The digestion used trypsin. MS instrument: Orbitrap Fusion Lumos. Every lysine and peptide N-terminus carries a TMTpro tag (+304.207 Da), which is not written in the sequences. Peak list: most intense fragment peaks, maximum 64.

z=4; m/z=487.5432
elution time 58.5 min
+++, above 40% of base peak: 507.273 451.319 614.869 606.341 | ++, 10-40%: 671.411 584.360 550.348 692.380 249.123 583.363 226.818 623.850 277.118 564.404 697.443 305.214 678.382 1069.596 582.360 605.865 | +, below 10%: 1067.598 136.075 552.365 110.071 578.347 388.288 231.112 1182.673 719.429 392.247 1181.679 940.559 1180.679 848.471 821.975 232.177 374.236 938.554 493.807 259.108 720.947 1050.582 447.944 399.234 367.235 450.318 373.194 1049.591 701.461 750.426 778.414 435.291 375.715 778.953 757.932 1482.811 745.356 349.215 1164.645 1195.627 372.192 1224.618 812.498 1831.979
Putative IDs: {"SDVIEIREHLK": "99%"}
Chemical formula: C74[13C]14H149N19[15N]4O25
Theoretical neutral mass: 1946.1446 Da
Precursor mass error: -0.5 ppm
Intensity explained: 65%
Residues the ladder does not order: R7-E8
Ions assigned: b2 (507.273), y1 (451.319), y7^2 (614.869), b3 (606.341), y8^2 (671.411), y6^2 (550.348), b9^2 (692.380), b8^2 (623.850), y2 (564.404), whole tag (305.214), y7-H2O^2 (605.865), H immonium (110.071), a3 (578.347), b4 (719.429), b1 (392.247), b5 (848.471), y5^2 (493.807), y9^2 (720.947), y8^3 (447.944), int. EIR (399.234), y6^3 (367.235), y3 (701.461), y4-H2O (812.498)